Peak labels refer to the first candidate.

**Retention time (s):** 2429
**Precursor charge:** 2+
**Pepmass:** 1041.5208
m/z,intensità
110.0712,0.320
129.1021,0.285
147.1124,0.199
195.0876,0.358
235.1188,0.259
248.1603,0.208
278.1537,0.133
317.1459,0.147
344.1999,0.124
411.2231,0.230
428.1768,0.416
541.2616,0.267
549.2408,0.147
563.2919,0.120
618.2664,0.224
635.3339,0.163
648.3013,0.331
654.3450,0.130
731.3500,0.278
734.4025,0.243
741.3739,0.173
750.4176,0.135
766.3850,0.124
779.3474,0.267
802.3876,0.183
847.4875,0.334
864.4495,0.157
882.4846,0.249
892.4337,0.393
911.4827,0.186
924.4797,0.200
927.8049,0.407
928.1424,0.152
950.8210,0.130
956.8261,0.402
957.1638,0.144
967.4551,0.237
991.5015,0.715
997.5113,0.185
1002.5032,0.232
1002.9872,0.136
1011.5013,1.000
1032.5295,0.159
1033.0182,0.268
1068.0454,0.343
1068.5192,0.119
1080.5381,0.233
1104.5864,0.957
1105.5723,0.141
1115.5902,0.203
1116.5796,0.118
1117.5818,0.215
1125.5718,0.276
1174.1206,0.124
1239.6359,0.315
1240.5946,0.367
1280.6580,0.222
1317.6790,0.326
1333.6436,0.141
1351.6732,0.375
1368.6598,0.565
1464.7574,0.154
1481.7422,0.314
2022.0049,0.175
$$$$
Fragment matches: 195.0876 is b2 | 110.0712 is immonium H | 129.1021 is y1-H2O | 731.3500 is b6 | 967.4551 is y9 | 1080.5381 is y10 | 1002.5032 is b9 | 411.2231 is y3 | 618.2664 is b5 | 1280.6580 is y12 | 248.1603 is y2 | 1115.5902 is b10 | 147.1124 is y1 | 802.3876 is b7 | 635.3339 is y5-H2O | 864.4495 is y8
Possible peptides:
1. HGPYYIASLICGGPELYTK, probability 99%
Modified residues: none | Molecular formula: C97H144N22O27S | Error: -1.0 ppm | Matched intensity: 22% | Protein: PDZ domain-containing protein (Amuc_2107, B2UPN8) | Location: 841-859 | Protein's organism: Akkermansia muciniphila | Precursor neutral mass: 2081.027 Da | Order not shown by the fragments: H1-G2, P3-Y5, S8-L9, G12-L16

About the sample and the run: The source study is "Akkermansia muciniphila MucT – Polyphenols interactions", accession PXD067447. Derived from Akkermansia muciniphila ATCC BAA-835. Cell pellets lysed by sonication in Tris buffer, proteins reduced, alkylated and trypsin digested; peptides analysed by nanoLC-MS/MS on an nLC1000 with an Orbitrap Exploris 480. Experimental condition: strain: MucT (ATCC BAA-835); material: cells; medium: basal medium; treatment: vehicle control; time: 12 h. Proteins were digested with trypsin. Setup: Orbitrap Exploris 480, HCD.